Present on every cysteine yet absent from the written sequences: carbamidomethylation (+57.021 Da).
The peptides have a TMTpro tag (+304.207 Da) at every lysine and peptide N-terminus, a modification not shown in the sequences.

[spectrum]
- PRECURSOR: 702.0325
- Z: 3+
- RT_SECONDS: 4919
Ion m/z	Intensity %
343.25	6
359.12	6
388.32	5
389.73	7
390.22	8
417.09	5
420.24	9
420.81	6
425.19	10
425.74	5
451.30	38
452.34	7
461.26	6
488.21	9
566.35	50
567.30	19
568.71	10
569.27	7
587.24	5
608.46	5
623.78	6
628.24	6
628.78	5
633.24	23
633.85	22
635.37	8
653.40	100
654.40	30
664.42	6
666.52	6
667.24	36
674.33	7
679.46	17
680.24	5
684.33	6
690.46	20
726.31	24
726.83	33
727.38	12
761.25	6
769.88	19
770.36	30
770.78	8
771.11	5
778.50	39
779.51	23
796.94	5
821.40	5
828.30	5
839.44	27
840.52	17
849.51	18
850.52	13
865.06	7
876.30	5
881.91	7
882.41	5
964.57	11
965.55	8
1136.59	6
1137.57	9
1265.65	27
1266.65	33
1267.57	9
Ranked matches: {"GVFAVADGDEWSDK": "confident, 99%"}
Elemental formula: C82[13C]14H144N18[15N]4O30 | Mass error: -0.6 ppm | Explained intensity: 60% | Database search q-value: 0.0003 | From protein: Nucleotide pyrophosphatase (KY5_2995c, A0A291Q963) | Residues: 382-395 | Measured neutral mass: 2103.076 Da | Residues whose order the peaks leave open: G1-V2, G8-D9
Fragment annotation: 451.30 y1, 566.35 y2, 653.40 y3, 839.44 y4, 420.24 y4++, 628.24 y8++, 461.26 b2, 608.46 b3, 679.46 b4, 778.50 b5, 849.51 b6, 964.57 b7, 1136.59 b9, 568.71 b9++, 1265.65 b10, 633.24 b10++, 726.83 b11++, 770.36 b12++, 635.37 y3-H2O, 452.34 y1 M+1, 567.30 y2 M+1, 654.40 y3 M+1, 779.51 b5 M+1, 840.52 y4 M+1, 965.55 b7 M+1

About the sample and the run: The sample material stems from Streptomyces formicae. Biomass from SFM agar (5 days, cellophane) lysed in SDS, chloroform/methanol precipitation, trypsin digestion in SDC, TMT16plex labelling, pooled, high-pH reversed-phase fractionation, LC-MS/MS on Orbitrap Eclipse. Experimental condition: material: whole-cell biomass; medium: SFM agar; time: 5 days growth. The proteins were cleaved with trypsin. Setup: Orbitrap Eclipse, CID. MS2 resolution: low (0.5 m/z tolerance).